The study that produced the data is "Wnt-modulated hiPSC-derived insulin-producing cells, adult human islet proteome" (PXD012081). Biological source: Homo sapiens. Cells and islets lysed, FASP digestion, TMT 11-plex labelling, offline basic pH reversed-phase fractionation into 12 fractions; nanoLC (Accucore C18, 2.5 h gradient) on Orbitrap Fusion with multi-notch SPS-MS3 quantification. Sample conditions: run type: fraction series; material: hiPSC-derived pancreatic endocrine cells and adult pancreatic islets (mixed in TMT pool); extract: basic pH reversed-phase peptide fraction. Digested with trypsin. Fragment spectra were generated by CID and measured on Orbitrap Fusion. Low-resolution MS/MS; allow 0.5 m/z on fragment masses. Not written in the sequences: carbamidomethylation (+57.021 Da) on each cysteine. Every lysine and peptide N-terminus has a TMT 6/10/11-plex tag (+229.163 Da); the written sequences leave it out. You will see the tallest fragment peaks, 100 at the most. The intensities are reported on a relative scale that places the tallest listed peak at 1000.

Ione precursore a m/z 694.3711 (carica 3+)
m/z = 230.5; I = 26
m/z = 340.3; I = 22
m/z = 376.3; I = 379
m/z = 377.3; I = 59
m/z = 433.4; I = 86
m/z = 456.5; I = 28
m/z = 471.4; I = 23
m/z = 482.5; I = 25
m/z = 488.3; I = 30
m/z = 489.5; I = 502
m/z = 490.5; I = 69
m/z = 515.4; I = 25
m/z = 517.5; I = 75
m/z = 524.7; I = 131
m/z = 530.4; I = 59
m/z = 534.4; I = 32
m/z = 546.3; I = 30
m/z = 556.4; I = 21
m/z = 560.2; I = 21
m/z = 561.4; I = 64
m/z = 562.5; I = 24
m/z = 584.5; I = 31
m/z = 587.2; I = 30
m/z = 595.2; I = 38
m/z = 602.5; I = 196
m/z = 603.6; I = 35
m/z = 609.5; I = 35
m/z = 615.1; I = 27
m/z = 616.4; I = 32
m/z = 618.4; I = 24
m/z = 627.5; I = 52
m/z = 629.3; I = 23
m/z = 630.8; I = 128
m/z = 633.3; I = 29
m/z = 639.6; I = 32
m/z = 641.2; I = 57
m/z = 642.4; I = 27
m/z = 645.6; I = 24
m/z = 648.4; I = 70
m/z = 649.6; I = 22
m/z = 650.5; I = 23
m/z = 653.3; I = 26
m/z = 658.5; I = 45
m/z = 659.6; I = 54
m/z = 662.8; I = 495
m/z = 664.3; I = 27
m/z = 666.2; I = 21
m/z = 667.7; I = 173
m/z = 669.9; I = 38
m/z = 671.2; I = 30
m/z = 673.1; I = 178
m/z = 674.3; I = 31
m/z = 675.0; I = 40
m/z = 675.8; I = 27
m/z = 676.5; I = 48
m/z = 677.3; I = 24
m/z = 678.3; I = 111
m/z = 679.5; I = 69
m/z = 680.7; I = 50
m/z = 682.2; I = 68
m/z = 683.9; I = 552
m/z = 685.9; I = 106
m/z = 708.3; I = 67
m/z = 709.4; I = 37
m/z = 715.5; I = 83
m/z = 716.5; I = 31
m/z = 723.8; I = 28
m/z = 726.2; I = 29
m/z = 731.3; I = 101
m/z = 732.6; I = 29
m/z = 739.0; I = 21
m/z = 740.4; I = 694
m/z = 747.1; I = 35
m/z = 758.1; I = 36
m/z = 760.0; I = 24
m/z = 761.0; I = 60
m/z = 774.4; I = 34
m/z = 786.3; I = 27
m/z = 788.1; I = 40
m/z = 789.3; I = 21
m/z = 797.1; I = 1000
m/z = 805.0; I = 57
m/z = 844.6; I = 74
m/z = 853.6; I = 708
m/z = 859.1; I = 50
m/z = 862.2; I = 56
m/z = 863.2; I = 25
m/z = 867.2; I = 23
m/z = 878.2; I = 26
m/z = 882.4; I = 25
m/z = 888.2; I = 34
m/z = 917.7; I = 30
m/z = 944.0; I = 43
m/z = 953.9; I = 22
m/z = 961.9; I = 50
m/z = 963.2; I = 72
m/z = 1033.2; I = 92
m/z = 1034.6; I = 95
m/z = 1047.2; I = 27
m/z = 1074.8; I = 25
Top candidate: SGCVNMCEQALLIK, probability 90%
PTMs: only the fixed ones
Precursor mass error: +1.4 ppm
Share of listed intensity explained: 52%
Cleavages seen: 7 of 13
Protein match: Zinc finger protein 618 (ZNF618, Q5T7W0)
Organism: Homo sapiens
Order taken from the database: S1-C3, M6-A10
Peak identities: y1 376.3 | y1 M+1 377.3 | y2 489.5 | y2 M+1 490.5 | b3 534.4 | y3 or y8²⁺ 602.5 | b4 633.3 | y9²⁺ 667.7 | b10²⁺ 683.9 | y4 715.5 | y4 M+1 716.5 | b11-H2O²⁺ 731.3 | b11²⁺ 740.4 | b12²⁺ 797.1 | b13²⁺ 853.6